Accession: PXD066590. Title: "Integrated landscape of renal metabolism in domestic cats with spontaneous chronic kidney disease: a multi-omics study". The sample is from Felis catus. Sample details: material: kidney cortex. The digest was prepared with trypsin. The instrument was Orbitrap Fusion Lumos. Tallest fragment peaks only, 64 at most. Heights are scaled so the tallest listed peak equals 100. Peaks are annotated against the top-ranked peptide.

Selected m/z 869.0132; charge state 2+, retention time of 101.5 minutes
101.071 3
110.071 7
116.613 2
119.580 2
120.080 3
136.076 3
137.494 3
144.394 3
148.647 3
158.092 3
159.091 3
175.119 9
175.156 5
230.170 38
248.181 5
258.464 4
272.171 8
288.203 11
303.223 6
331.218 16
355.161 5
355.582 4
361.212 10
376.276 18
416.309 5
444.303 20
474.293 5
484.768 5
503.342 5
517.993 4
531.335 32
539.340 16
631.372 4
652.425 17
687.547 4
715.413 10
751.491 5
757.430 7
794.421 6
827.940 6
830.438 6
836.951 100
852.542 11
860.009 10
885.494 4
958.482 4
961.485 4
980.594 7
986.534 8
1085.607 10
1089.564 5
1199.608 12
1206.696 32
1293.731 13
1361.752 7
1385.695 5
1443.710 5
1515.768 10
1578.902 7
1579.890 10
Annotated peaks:
230.170	whole tag
531.335	b3
1206.696	y8
444.303	b2
376.276	y1
652.425	y3
539.340	y2
331.218	b1
1293.731	y9
852.542	y5
1085.607	b8
860.009	p-18(2+)
986.534	b7
757.430	b5
980.594	y6
1361.752	b10
303.223	a1
751.491	y4
416.309	a2
355.161	internal PEQ
503.342	a3
885.494	b6
136.076	immonium Y
101.071	immonium Q
Call: [+229.1629]-TLSPEQTVLYK[+229.1629]
Reliability: 99%
Other contenders: nothing close
Modifications: a TMT 6/10/11-plex tag on the N-terminus and a TMT 6/10/11-plex tag on K11
Formula: C74[13C]8H135N15[15N]2O23
Calculated mass: 1736.0126 Da
Mass error: -0.4 ppm
Backbone bonds with an ion: 9 of 10
Protein: von Willebrand factor A domain containing 5A (VWA5A, A0ABI7Z450)
Position in protein: 483-493
Neutral mass: 1736.012 Da
Stretches of unproven order: P4-E5